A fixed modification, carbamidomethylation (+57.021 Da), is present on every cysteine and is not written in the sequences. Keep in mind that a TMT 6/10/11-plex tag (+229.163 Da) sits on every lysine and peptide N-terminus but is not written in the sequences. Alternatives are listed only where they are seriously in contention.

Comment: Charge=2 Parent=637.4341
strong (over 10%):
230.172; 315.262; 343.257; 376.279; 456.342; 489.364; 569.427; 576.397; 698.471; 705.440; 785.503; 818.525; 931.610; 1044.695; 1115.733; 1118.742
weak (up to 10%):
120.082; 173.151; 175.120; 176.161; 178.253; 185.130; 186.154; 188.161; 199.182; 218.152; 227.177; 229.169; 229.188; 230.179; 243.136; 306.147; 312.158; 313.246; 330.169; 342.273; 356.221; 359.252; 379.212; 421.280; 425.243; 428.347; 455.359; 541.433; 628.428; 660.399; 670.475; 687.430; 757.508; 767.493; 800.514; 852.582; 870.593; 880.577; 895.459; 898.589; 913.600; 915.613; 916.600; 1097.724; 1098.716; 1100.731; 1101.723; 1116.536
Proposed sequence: LILESLK
Conf.: uncertain
Runners-up: LLLESLK (uncertain)
The I/L forms fit the peaks equally well.
Marked peaks (top candidate): 376.279: y(1), 489.364: y(2), 576.397: y(3), 705.440: y(4), 818.525: y(5), 931.610: y(6), 343.257: b(1), 456.342: b(2), 569.427: b(3), 698.471: b(4), 785.503: b(5), 898.589: b(6), 359.252: y(1)-NH3, 687.430: y(4)-H2O, 800.514: y(5)-H2O, 913.600: y(6)-H2O, 767.493: b(5)-H2O, 880.577: b(6)-H2O, 315.262: a(1), 428.347: a(2), 541.433: a(3), 670.475: a(4), 757.508: a(5), 870.593: a(6), 628.428: precursor-H2O²⁺, 199.182: internal-IL-CO, 227.177: internal-IL, 243.136: internal-LE, 312.158: internal-LES-H2O, 330.169: internal-LES, 356.221: internal-ILE, 230.172: tag ion

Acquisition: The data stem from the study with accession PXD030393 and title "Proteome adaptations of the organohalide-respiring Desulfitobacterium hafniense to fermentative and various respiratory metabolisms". The sample was obtained from Desulfitobacterium hafniense DCB-2. Sample details: strain: DCB-2; material: cells; extract: OFF-Gel peptide fraction; fraction: 07. The enzyme used for digestion was trypsin. Spectra from Orbitrap Fusion Lumos, fragmentation method HCD.